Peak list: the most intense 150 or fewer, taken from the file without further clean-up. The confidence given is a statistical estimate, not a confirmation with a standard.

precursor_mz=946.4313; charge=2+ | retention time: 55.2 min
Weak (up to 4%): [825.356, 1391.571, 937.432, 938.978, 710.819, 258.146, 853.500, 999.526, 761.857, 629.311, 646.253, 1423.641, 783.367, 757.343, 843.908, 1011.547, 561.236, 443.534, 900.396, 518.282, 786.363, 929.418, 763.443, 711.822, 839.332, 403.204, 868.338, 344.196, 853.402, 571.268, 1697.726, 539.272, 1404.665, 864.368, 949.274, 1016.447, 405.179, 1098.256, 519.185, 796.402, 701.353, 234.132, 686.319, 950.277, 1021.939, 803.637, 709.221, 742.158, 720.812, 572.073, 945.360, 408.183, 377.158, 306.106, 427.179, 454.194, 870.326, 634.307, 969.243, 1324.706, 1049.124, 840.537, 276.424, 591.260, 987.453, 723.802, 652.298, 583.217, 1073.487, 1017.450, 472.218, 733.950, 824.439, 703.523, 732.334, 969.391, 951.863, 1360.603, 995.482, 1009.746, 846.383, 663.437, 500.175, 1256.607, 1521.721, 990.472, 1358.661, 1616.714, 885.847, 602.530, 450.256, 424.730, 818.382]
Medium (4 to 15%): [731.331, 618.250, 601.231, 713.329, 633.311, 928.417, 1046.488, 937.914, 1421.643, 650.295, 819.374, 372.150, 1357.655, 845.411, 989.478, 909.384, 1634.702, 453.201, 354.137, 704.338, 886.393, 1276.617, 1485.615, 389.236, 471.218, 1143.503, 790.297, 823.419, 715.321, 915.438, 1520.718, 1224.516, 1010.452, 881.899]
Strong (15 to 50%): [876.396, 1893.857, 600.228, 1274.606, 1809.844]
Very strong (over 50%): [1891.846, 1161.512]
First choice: EGANVM(+15.99)IN(+0.98)GLGDADEIEK (confidence 99%)
Chemical formula: C77H126N20O33S
Calculated monoisotopic mass: 1890.8517 Da
Explained intensity: 52%
Neutral mass: 1890.848 Da
Order taken from the database: A3-N4, E17-K18
Identified fragments: [(258.146, "y2-H2O"), (354.137, "b4-H2O"), (372.150, "b4"), (389.236, "y3"), (453.201, "b5-H2O"), (454.194, "b5-NH3"), (471.218, "b5"), (472.218, "b5 isotope"), (518.282, "y4"), (618.250, "b6"), (633.311, "y5"), (704.338, "y6"), (713.329, "b7-H2O"), (731.331, "b7"), (732.334, "b7 isotope"), (819.374, "y7"), (853.402, "y16 2+"), (876.396, "y8"), (881.899, "y17 2+"), (937.432, "parent-H2O 2+"), (937.914, "parent-NH3 2+"), (989.478, "y9"), (1046.488, "y10"), (1073.487, "b11"), (1143.503, "y11-H2O"), (1161.512, "y11"), (1256.607, "y12-H2O"), (1274.606, "y12"), (1421.643, "y13"), (1485.615, "b15-H2O"), (1520.718, "y14"), (1521.721, "y14 isotope"), (1616.714, "b16"), (1891.846, "parent")]

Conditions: The protein sample was treated with trypsin for digestion. MS used: timsTOF Pro.